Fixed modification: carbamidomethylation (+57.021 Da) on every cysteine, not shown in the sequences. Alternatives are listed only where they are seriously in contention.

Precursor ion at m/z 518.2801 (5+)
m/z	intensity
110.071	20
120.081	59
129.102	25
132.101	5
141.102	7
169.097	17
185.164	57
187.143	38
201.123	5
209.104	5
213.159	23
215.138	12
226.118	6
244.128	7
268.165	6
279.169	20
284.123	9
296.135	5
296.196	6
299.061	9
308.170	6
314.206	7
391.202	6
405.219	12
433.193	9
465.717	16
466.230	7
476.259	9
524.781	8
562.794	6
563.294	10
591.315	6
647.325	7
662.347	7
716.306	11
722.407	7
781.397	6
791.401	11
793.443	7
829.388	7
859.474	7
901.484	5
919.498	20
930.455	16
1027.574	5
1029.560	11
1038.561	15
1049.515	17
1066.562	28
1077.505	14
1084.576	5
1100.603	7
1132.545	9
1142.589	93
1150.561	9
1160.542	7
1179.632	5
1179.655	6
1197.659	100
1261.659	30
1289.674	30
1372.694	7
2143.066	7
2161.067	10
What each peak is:
y1 132.101
y2 279.169
y7 793.443
y9 1029.560
y10 1100.603
y11 1197.659
y20 2161.067
b2 213.159
b3 314.206
b8 859.474
b10 1027.574
b11 1142.589
y11-H2O 1179.655
y20-H2O 2143.066
b3-H2O 296.196
b11-H2O²⁺ 562.794
b13-H2O 1372.694
a2 185.164
int. PA-CO 141.102
int. PA 169.097
int. TL-CO 187.143
int. VT 201.123
int. HA 209.104
int. TL 215.138
int. DK 244.128
int. PAV 268.165
int. PAD 284.123
int. ASH 296.135
int. AVH 308.170
int. PAVH 405.219
int. ASHH 433.193
int. PAVHA 476.259
int. PAVHAS 563.294
imm. H 110.071
imm. F 120.081
Likeliest peptide: LVTLASHHPADFTPAVHASLDKFL
Confidence in the match: 0.50
Other candidates: LVTLASHHPADFTPAVHASLDKFI, 0.50
Mass alone cannot separate the I and L versions.
Precursor neutral mass: 2586.364 Da

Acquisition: The origin of the sample is Mus musculus. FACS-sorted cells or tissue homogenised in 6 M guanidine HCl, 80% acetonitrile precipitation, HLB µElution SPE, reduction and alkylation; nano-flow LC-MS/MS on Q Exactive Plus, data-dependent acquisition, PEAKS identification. Enzyme field: none; sample not digested.